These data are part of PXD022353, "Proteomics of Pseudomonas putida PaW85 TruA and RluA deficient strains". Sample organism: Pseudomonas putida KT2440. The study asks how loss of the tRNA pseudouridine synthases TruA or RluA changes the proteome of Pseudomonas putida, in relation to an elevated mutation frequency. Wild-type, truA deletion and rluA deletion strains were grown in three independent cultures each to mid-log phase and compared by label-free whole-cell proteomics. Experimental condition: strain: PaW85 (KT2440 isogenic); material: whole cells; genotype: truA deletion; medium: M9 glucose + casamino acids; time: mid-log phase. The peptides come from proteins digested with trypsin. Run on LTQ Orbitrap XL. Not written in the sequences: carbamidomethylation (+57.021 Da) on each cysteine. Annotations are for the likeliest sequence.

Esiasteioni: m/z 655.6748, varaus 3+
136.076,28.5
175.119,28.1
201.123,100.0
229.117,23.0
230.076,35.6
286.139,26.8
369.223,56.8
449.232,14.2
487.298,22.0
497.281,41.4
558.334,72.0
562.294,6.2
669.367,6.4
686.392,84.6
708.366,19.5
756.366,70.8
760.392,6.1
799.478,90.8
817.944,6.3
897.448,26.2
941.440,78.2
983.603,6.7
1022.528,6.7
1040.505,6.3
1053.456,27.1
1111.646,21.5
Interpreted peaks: 175.119 y(1); 230.076 b(2); 487.298 y(4); 558.334 y(5); 669.367 y(6)-NH3; 686.392 y(6); 799.478 y(7); 817.944 y(15)++; 983.603 y(9); 1053.456 b(10); 1111.646 y(10)
Possible identities: {"DNTSAEHVQAILQAQLAR": 0.99}
Chemical formula: C82H137N27O29
Calculated monoisotopic mass: 1964.0076 Da
Precursor error: -2.5 ppm
Matched intensity: 44%
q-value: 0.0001
Organism: Pseudomonas putida
Measured neutral mass: 1964.003 Da